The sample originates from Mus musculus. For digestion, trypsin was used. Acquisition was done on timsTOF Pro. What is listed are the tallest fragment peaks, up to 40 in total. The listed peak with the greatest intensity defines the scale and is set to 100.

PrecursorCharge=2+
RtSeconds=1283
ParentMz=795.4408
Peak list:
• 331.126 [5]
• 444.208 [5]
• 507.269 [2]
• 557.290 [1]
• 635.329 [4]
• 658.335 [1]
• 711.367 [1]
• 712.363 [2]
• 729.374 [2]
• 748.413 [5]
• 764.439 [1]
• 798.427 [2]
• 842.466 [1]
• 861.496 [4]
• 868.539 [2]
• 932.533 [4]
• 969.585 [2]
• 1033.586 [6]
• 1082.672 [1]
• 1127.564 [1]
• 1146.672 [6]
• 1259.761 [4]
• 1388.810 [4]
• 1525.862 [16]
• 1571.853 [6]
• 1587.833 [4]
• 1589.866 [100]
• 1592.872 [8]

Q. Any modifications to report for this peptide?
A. Yes. On the peptide: oxidation on M12.

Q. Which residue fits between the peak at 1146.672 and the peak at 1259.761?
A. Gap of 113.089 observed, consistent with residue mass 113.084 for leucine or isoleucine (L/I).

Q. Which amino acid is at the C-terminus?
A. Lysine, i.e. K.

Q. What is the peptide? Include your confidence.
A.
#1 SNEILTAIIQGM(ox)RK - high

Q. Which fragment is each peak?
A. y4+ = 507.27 | y5+ = 635.33 | y6+ = 748.41 | y7+ = 861.50 | y8+ = 932.53 | y9+ = 1033.59 | y10+ = 1146.67 | y11+ = 1259.76 | y12+ = 1388.81 | b3+ = 331.13 | b4+ = 444.21 | b5+ = 557.29 | b6+ = 658.34 | b7+ = 729.37 | b8+ = 842.47 | y8-CH4SO+ = 868.54 | y9-CH4SO+ = 969.59 | y10-CH4SO+ = 1082.67 | b7-H2O+ = 711.37 | b7-NH3+ = 712.36 | prec+ = 1589.87